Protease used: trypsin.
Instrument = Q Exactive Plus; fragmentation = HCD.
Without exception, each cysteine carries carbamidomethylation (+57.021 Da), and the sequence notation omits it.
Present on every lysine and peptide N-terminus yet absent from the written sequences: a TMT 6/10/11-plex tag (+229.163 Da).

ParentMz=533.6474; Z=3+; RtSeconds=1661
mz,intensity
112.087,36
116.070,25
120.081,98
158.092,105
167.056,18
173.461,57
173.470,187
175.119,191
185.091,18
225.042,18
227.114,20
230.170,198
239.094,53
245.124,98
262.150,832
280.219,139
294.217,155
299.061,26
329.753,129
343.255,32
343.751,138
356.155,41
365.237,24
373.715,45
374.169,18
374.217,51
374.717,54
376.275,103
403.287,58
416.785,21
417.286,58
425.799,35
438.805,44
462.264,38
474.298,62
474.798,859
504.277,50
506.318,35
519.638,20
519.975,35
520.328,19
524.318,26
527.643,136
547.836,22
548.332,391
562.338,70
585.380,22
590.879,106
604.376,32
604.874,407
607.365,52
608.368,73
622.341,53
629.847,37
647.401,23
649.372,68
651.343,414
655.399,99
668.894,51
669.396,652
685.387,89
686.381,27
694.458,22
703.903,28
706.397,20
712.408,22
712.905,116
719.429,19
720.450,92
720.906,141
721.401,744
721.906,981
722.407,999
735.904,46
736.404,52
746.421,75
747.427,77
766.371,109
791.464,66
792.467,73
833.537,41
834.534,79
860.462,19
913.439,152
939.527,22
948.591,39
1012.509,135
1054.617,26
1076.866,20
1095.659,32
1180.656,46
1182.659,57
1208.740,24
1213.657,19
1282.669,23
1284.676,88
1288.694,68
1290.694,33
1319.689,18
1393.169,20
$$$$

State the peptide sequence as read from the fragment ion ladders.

A precursor at m/z 533.6474 with charge 3+ means a neutral mass of 1597.920 Da.

Starting from water plus a proton (19.018), the y series reads from the C-terminus:
y1 175.119: +156.101 = R
y2 262.150: +87.031 = S
y4 504.277: +242.127 = perhaps E + L/I (order unknown)
y5 651.343: +147.066 = F
y6 766.371: +115.028 = D
y7 913.439: +147.068 = F
y8 1012.509: +99.070 = V
Step from the last y ion to MH+: 586.42 = K(+229.16) with the terminal +229.16

In the b series, reading runs from the N-terminus and begins at a proton (1.007):
b? 948.591: +947.584 = a gap that this step does not resolve
b? 1095.659: +147.068 = F
b? 1208.740: +113.081 = L/I
Remaining mass between the last b ion and MH+ - H2O: 372.18 = a gap consistent with W + W

From b 1208.740, y 262.150 and the neutral mass: 129.04 = E

The assignment is KVFDFLESR, and calculation gives its mass as 1597.923 Da. Note that the steps do not separate L from I.

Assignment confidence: 99%
Marked peaks: 112.087 = Imm-R-NH3, 120.081 = Imm-F, 158.092 = y1-NH3, 175.119 = y1, 230.170 = whole tag, 245.124 = y2-NH3, 262.150 = y2, 294.217 = b1 2+, 343.751 = b2 2+, 374.169 = y3-NH3, 417.286 = b3 2+, 474.798 = b4 2+, 504.277 = y4, 527.643 = precursor-H2O 3+, 548.332 = b5 2+, 604.874 = b6 2+, 651.343 = y5, 669.396 = b7 2+, 703.903 = b8-H2O 2+, 712.905 = b8 2+, 766.371 = y6, 913.439 = y7, 948.591 = b4, 1012.509 = y8, 1095.659 = b5, 1208.740 = b6